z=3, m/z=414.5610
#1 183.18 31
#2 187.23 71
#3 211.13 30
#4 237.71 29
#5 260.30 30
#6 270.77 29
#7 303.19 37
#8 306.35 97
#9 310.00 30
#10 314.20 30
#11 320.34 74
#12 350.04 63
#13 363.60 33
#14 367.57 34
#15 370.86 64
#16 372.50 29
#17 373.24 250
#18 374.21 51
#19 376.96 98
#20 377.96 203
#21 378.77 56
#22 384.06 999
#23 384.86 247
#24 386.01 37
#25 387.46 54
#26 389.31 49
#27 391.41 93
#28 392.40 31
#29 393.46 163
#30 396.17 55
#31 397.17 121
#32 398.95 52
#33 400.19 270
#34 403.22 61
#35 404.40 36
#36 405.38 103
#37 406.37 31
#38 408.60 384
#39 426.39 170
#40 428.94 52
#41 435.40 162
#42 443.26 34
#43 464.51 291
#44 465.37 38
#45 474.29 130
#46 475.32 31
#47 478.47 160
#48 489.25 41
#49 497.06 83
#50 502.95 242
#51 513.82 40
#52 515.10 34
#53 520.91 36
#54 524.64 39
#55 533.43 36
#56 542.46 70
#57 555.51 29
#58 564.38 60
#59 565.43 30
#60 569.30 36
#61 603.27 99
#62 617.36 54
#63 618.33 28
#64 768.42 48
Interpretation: HIWDSETLLK [likely, 70%]
Observed mass: 1240.661 Da
Peaks accounted for: {"parent-H2O^3+": 408.60, "y3": 373.24, "b7-H2O^2+": 426.39, "b7^2+": 435.40, "y4": 474.29, "y5": 603.27, "y3 iso1": 374.21, "b6": 768.42, "y4 iso1": 475.32, "y2": 260.30}

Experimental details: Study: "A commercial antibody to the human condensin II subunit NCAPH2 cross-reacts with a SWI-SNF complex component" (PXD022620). The sample was sourced from Homo sapiens. Experimental condition: extract: on-bead tryptic digest of immunoprecipitate; method: Orbitrap Fusion Lumos, 50 cm C18 column. Proteins were proteolysed with trypsin. Dissociation method: CID. Low-resolution MS/MS; allow 0.5 m/z on fragment masses.